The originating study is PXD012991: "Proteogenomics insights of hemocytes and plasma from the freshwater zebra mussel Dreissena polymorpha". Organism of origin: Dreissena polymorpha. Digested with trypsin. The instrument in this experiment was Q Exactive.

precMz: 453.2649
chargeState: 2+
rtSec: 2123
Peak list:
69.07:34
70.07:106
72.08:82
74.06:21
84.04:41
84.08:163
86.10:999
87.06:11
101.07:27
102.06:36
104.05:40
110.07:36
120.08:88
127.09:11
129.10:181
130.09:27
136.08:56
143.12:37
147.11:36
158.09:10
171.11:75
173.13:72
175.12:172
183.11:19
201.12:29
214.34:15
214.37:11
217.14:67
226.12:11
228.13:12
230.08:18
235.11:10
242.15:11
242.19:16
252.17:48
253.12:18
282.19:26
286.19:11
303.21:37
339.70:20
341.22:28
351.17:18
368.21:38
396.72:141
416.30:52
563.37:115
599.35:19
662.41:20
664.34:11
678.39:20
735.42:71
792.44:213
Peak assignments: 84.08: immonium K-NH3 | 86.10: immonium L/I | 120.08: immonium F | 143.12: a2 | 158.09: y1-NH3 | 171.11: b2 | 175.12: y1 | 228.13: b3 | 230.08: internal GGD | 242.19: internal LK | 282.19: y4(2+) | 286.19: y2-NH3 | 303.21: y2 | 339.70: y5(2+) | 368.21: y6(2+) | 396.72: y7(2+) | 416.30: y3 | 563.37: y4 | 678.39: y5 | 735.42: y6 | 792.44: y7
Leading candidate: IGGDFLKR
Est. probability: 0.99
Modifications: none
Formula: C41H68N12O11
Monoisotopic mass: 904.5131 Da
Precursor error: +2.4 ppm
Share of listed intensity explained: 67%
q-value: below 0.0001
Measured neutral mass: 904.515 Da